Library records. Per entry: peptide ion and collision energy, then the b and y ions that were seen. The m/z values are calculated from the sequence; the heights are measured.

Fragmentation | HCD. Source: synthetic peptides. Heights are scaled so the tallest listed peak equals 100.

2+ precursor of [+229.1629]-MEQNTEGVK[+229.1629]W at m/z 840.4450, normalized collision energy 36
361.211   63 b1+
490.253   82 b2+
562.355   100 y2+
618.312   50 b3+
661.423   20 y3+
718.445   82 y4+
732.355   53 b4+
738.400   71 b9++
833.402   41 b5+
847.488   34 y5+
948.535   33 y6+
962.445   84 b6+
1019.467   92 b7+
1062.578   32 y7+
1118.535   65 b8+
1190.637   23 y8+
1319.679   45 y9+

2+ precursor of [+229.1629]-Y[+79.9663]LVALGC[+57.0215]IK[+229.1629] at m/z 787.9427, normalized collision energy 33
376.276   86 y1+
473.200   57 b1+
489.360   21 y2+
586.284   49 b2+
649.390   21 y3+
685.352   70 b3+
706.412   100 y4+
756.389   76 b4+
819.496   49 y5+
869.474   57 b5+
890.533   71 y6+
926.495   14 b6+
989.602   30 y7+
1086.526   12 b7+
1102.686   26 y8+
1199.610   19 b8+

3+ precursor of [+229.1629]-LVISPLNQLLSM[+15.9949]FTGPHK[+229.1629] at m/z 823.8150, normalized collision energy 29
257.171   8 y2++
305.697   26 y3++
334.208   28 y4++
343.254   23 b1+
376.276   56 y1+
384.732   31 y5++
442.323   32 b2+
458.266   18 y6++
513.335   18 y2+
531.784   13 y7++
555.407   54 b3+
575.300   33 y8++
610.387   56 y3+
631.842   19 y9++
642.439   100 b4+
667.409   84 y4+
688.384   11 y10++
752.413   6 y11++
768.457   74 y5+
809.435   9 y12++
852.576   68 b6+
914.503   14 y14++
915.525   53 y6+
958.019   9 y15++
966.619   36 b7+
1014.561   6 y16++
1047.585   8 b17++
1062.560   22 y7+
1064.095   4 y17++
1094.677   47 b8+
1149.592   54 y8+
1207.761   38 b9+
1262.677   30 y9+
1320.845   36 b10+
1375.760   7 y10+
1407.877   13 b11+
1554.913   3 b12+

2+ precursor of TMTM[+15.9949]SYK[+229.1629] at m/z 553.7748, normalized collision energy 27
233.095   20 b2+
334.143   12 b3+
376.276   34 y1+
387.207   13 y4++
437.731   100 y5++
503.251   9 y6++
539.339   28 y2+
626.371   78 y3+
773.406   23 y4+
874.454   30 y5+

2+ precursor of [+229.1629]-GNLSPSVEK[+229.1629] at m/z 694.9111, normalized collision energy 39
287.192   22 b1+
376.276   88 y1+
401.235   80 b2+
505.318   35 y2+
514.319   53 b3+
601.351   88 b4+
604.387   14 y3+
691.419   14 y4+
785.435   15 b6+
788.472   100 y5+
875.504   36 y6+
884.504   15 b7+
988.588   9 y7+
1013.547   13 b8+
1102.631   4 y8+

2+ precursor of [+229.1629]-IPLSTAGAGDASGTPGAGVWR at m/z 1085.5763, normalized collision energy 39
175.119   17 y1+
343.254   100 b1+
361.198   4 y2+
440.307   6 b2+
517.288   5 y4+
553.391   8 b3+
588.325   4 y5+
640.423   6 b4+
645.347   2 y6+
741.471   5 b5+
742.399   18 y7+
812.508   4 b6+
843.447   3 y8+
869.529   3 b7+
900.469   6 y9+
940.567   3 b8+
987.501   6 y10+
1058.538   43 y11+
1112.615   4 b10+
1173.565   2 y12+
1230.586   8 y13+
1301.623   3 y14+
1358.645   10 y15+
1429.682   7 y16+
1530.729   4 y17+
1617.762   4 y18+
1827.898   8 y20+

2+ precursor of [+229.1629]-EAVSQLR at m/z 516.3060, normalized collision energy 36
175.119   100 y1+
288.203   6 y2+
359.213   24 b1+
430.250   29 b2+
503.294   6 y4+
529.318   54 b3+
602.362   6 y5+
616.350   43 b4+
673.399   56 y6+
744.409   66 b5+
857.493   28 b6+

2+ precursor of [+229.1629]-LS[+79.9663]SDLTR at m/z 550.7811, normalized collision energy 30
175.119   63 y1+
276.167   12 y2+
343.254   15 b1+
389.251   100 y3+
504.278   4 y4+
591.310   40 y5+
712.312   32 b4+
758.308   4 y6+
825.396   9 b5+
926.443   4 b6+

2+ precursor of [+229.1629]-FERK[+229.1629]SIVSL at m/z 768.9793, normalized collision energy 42
132.102   17 y1+
219.134   35 y2+
377.239   73 b1+
506.281   82 b2+
510.324   19 b4++
516.342   31 y7++
518.318   8 y5+
553.840   90 b5++
580.864   12 y8++
610.382   100 b6++
659.916   53 b7++
662.382   82 b3+
703.432   40 b8++
875.576   27 y6+
1031.677   18 y7+

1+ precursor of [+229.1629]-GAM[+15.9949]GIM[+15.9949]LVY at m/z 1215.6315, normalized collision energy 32
281.150   2 y2+
287.192   20 b1+
358.229   57 b2+
505.264   34 b3+
562.286   48 b4+
675.370   100 b5+
822.405   46 b6+
935.489   44 b7+
1034.558   36 b8+

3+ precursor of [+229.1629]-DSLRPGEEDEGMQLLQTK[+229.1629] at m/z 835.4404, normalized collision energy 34
345.197   44 b1+
351.211   14 b4++
376.276   78 y1+
432.229   9 b2+
477.323   57 y2+
492.769   10 b7++
545.313   4 b3+
557.291   8 b8++
605.382   62 y3+
614.804   82 b9++
679.325   19 b10++
701.414   11 b4+
707.836   29 b11++
718.466   48 y4+
773.356   33 b12++
831.550   29 y5+
837.386   100 b13++
893.928   30 b14++
950.470   15 b15++
959.609   8 y6+
1014.499   7 b16++
1080.562   9 y17++
1147.671   5 y8+
1228.601   10 b9+
1276.713   8 y9+
1414.665   7 b11+

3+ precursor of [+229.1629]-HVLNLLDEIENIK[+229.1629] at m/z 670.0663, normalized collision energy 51
184.118   4 b1++
233.652   7 b2++
290.194   12 b3++
347.216   45 b4++
367.229   100 b1+
376.276   50 y1+
403.758   6 b5++
466.298   78 b2+
489.360   13 y2+
579.382   31 b3+
603.403   10 y3+
693.424   62 b4+
715.409   2 y10++
732.445   7 y4+
806.509   10 b5+
919.593   1 b6+
1034.620   4 b7+

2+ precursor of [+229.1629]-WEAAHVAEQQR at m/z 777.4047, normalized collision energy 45
175.119   45 y1+
303.178   11 y2+
412.716   37 b5++
416.250   30 b1+
431.236   22 y3+
462.250   7 b6++
497.769   4 b7++
545.292   64 b2+
560.279   6 y4+
616.329   62 b3+
631.316   17 y5+
687.366   100 b4+
730.384   9 y6+
824.425   16 b5+
867.443   7 y7+
923.494   3 b6+
938.480   4 y8+
1009.517   8 y9+
1138.560   4 y10+